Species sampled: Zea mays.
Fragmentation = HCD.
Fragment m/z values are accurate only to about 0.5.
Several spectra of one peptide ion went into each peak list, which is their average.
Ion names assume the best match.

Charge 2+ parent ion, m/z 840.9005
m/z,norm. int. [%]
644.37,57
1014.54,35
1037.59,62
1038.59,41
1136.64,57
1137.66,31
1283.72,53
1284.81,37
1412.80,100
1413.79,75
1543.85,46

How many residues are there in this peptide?
Peptide length = 13 residues.

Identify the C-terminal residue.
That is lysine (K).

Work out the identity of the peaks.
1037.59 (y8) | 1136.64 (y9 +V) | 1283.72 (y10 +F) | 1412.80 (y11 +E) | 1543.85 (y12 +M) | 644.37 (b5) | 1014.54 (b8 +EIQ) | 1038.59 (y8 M+1) | 1137.66 (y9 M+1) | 1284.81 (y10 M+1) | 1413.79 (y11 M+1)

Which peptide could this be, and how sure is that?
HMEFVEIQEEYVK
How sure: high, 99%